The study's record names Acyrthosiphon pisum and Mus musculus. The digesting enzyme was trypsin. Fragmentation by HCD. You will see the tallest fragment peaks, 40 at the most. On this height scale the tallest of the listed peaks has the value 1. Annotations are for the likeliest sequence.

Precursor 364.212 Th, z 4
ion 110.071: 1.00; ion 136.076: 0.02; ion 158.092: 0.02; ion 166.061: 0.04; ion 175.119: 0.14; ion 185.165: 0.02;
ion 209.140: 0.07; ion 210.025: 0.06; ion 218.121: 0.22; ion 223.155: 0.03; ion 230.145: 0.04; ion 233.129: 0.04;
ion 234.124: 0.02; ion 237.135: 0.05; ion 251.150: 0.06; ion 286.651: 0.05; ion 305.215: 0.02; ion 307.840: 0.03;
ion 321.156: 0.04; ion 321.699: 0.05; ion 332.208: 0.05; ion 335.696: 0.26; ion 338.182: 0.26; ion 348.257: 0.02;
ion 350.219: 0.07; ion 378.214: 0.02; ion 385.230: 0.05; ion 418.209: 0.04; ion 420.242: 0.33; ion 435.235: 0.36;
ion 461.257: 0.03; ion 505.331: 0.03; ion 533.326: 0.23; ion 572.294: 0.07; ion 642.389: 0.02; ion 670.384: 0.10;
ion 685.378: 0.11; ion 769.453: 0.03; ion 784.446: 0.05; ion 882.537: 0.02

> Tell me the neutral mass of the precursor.
Taking the proton mass 1.00728 off the m/z and then multiplying by 4 gives 1452.819 Da.

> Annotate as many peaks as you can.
{"175.12": "y1 +R", "338.18": "y2 +Y", "435.24": "y3 +P", "218.12": "y3 2+", "572.29": "y4 +H", "286.65": "y4 2+", "685.38": "y5 +L", "784.45": "y6 +V", "461.26": "y7 2+ +H", "307.84": "y7 3+", "420.24": "b1 +[TMTpro]-D", "533.33": "b2 +I", "670.38": "b3 +H", "335.70": "b3 2+", "769.45": "b4 +V", "385.23": "b4 2+", "882.54": "b5 +L", "158.09": "y1-NH3", "321.16": "y2-NH3", "418.21": "y3-NH3", "505.33": "a2", "642.39": "a3", "209.14": "internal HV-CO", "223.16": "internal IH-CO", "237.14": "internal HV", "251.15": "internal IH", "350.22": "internal IHV", "110.07": "Imm-H", "136.08": "Imm-Y", "305.22": "intact tag"}

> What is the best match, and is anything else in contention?
[TMTpro]-DIHVLHPYR, firm, 99%

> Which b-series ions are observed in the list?
b1, b2, b3, b4 and b5.

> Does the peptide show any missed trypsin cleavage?
Zero.

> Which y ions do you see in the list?
y1, y2, y3, y4, y5, y6 and y7.